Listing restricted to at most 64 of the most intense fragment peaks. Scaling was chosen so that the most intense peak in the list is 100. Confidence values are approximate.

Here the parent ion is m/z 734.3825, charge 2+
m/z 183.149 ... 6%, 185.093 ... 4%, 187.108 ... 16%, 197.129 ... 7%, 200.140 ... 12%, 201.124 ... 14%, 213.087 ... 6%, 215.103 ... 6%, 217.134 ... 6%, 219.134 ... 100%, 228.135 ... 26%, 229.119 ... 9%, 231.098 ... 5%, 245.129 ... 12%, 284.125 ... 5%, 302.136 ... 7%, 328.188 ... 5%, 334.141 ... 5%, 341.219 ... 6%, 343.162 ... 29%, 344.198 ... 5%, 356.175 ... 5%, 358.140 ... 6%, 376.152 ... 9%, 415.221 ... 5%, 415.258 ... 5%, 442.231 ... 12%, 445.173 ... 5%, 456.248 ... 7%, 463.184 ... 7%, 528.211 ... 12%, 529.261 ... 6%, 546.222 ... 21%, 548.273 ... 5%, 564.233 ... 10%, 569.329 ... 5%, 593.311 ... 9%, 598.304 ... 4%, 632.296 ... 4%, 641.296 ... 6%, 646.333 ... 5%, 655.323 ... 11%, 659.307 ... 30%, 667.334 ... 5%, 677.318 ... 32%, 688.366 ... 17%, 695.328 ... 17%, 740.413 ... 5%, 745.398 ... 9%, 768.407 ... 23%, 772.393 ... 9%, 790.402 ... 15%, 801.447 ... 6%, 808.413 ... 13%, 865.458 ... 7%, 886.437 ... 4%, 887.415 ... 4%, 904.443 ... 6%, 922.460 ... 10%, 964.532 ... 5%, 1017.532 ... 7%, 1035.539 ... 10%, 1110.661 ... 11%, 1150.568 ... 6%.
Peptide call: ETYSTLINIDVSL
ID confidence: 0.99
Modifications: none | Formula: C65H106N14O24 | Cleavages seen: 7 of 12 | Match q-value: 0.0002 | Protein: Nucleoporin NIC96 (NIC96, P34077) | Location: 827-839 | Taxon: Saccharomyces cerevisiae | Observed mass: 1466.750 Da
Ion assignments: 219.134 y2; 231.098 b2; 695.328 b6; 808.413 b7; 922.460 b8; 1035.539 b9; 1150.568 b10; 201.124 y2-H2O; 415.221 y4-H2O; 213.087 b2-H2O; 376.152 b3-H2O; 463.184 b4-H2O; 564.233 b5-H2O; 677.318 b6-H2O; 790.402 b7-H2O; 904.443 b8-H2O; 1017.532 b9-H2O; 667.334 a6; 284.125 internal DVS-H2O; 302.136 internal DVS; 328.188 internal IDV; 341.219 internal LIN; 343.162 internal NID; 415.258 internal STLI; 442.231 internal NIDV; 456.248 internal INID

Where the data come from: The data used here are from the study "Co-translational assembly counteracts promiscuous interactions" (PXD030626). The material is from Saccharomyces cerevisiae. Sample conditions: material: affinity pull-down eluate. Proteins were proteolysed with trypsin. Source instrument: Orbitrap Fusion Lumos. Charge deconvolution was applied to those fragments whose charge was readable.